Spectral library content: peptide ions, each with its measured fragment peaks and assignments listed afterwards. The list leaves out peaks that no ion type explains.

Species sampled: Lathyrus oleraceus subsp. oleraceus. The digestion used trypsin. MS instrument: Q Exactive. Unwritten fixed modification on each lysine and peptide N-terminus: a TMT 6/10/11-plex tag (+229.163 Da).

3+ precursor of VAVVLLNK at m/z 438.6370
230.170 [35%] (tag ion) | 301.244 [8%] (a1+) | 329.239 [20%] (b1+)
372.281 [5%] (a2+) | 376.276 [23%] (y1+) | 400.276 [65%] (b2+)
471.349 [14%] (a3+) | 473.292 [11%] (y2-NH3+) | 490.319 [52%] (y2+)
499.344 [100%] (b3+) | 570.418 [7%] (a4+) | 586.377 [2%] (y3-NH3+)
598.413 [66%] (b4+) | 603.402 [19%] (y3+) | 683.500 [2%] (a5+)
711.497 [11%] (b5+) | 716.487 [4%] (y4+)
Posterior probability: 0.99

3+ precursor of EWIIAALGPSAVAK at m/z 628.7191
143.118 [2%] (LG-CO internal) | 155.081 [7%] (GP internal) | 157.097 [7%] (PS-CO internal)
157.134 [2%] (IA-CO internal) | 159.077 [1%] (SA internal) | 167.081 [12%] (PS-H2O internal)
171.113 [1%] (LG internal) | 185.092 [6%] (PS internal) | 185.128 [3%] (IA internal)
224.103 [13%] (GPS-H2O internal) | 230.170 [24%] (tag ion) | 238.119 [9%] (PSA-H2O internal)
242.113 [5%] (GPS internal) | 242.149 [1%] (ALG internal) | 256.129 [8%] (PSA internal)
313.151 [3%] (GPSA internal) | 331.217 [6%] (a1+) | 355.197 [2%] (LGPS internal)
359.212 [25%] (b1+) | 376.275 [34%] (y1+) | 447.313 [78%] (y2+)
517.297 [8%] (a2+) | 545.292 [49%] (b2+) | 546.381 [39%] (y3+)
617.418 [21%] (y4+) | 630.381 [22%] (a3+) | 658.376 [100%] (b3+)
686.440 [3%] (y5-H2O+) | 704.450 [22%] (y5+) | 743.464 [4%] (a4+)
771.460 [76%] (b4+) | 801.503 [18%] (y6+) | 814.503 [3%] (a5+)
841.499 [2%] (y7-NH3+) | 842.497 [78%] (b5+) | 858.524 [11%] (y7+)
885.539 [4%] (a6+) | 913.534 [51%] (b6+) | 998.627 [2%] (a7+)
1026.617 [5%] (b7+) | 1083.640 [6%] (b8+)
Posterior probability: 0.99

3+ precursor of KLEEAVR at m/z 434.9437
112.087 [6%] (imm. R-NH3) | 158.092 [17%] (y1-NH3+) | 175.119 [75%] (y1+)
230.170 [100%] (tag ion) | 257.161 [8%] (y2-NH3+) | 294.217 [10%] (b1++)
345.225 [14%] (y3+) | 474.268 [12%] (y4+) | 829.553 [53%] (b3+)
930.603 [49%] (a4+) | 958.598 [62%] (b4+) | 1029.635 [61%] (b5+)
1302.815 [99%] (prec+)
Posterior probability: 0.95

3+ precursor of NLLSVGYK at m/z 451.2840
136.076 [37%] (imm. Y) | 157.097 [1%] (VG internal) | 159.113 [12%] (SV-CO internal)
187.108 [3%] (SV internal) | 230.170 [33%] (tag ion) | 244.129 [1%] (SVG internal)
316.218 [11%] (a1+) | 344.213 [81%] (b1+) | 359.249 [1%] (y1-NH3+)
376.275 [65%] (y1+) | 429.302 [38%] (a2+) | 457.297 [100%] (b2+)
539.339 [25%] (y2+) | 542.387 [6%] (a3+) | 570.381 [45%] (b3+)
596.360 [65%] (y3+) | 629.419 [8%] (a4+) | 639.402 [46%] (b4-H2O+)
657.413 [40%] (b4+) | 695.428 [4%] (y4+) | 782.461 [4%] (y5+)
813.503 [2%] (b6+)
Posterior probability: 0.99